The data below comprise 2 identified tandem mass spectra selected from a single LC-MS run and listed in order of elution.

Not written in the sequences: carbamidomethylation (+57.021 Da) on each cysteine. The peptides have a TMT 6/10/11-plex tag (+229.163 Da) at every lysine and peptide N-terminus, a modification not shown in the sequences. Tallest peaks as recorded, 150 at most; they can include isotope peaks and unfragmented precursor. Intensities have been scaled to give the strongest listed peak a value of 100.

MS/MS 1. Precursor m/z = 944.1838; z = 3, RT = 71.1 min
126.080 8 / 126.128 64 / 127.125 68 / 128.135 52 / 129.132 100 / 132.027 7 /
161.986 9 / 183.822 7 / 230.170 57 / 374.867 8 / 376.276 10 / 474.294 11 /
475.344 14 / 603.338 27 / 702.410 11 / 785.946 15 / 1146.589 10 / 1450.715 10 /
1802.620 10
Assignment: MLEVLGEKPDLPEGASDDVK as its M+1 isotope
Chance of being right: 0.90
Cleavages seen: 7 of 19
Protein match: Gelsolin (gsna, A0A8M9P366)
Location: 218-237
Ions assigned: 126.128: reporter, 127.125: reporter, 128.135: reporter, 129.132: reporter, 230.170: cleaved tag, 376.276: y1, 474.294: b2, 475.344: y2, 603.338: b3, 702.410: b4, 785.946: b10²⁺, 1146.589: y9

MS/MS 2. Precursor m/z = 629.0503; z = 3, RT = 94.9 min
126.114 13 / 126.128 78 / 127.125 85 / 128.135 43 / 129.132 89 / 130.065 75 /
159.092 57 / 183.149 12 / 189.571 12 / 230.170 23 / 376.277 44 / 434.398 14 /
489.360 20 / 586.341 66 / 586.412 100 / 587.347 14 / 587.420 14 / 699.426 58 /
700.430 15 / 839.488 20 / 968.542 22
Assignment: LGGELWTVNVPLK as its M+1 isotope
Chance of being right: 0.90
Cleavages seen: 5 of 12
Protein match: Piwi-like protein 2 (piwil2, A2CEI6)
Location: 798-810
Ions assigned: 126.128: reporter, 127.125: reporter, 128.135: reporter, 129.132: reporter, 159.092: W immonium, 230.170: cleaved tag, 376.277: y1, 489.360: y2, 586.341: b4, 586.412: y3, 587.347: b4 isotope, 587.420: y3 isotope, 699.426: b5, 700.430: b5 isotope, 968.542: b7-H2O

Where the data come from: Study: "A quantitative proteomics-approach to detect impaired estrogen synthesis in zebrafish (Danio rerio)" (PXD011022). The origin of the sample is Danio rerio. Tissue homogenized in urea/thiourea/CHAPS/TEAB; TCEP reduction, iodoacetamide alkylation, overnight trypsin digestion; TMT-6plex labelling and pooling; nanoLC gradient 5–95% acetonitrile, data-dependent acquisition on Q Exactive. Experimental condition: material: testis; time: 21 days exposure. Digestion of the proteins employed trypsin. The instrument was Q Exactive.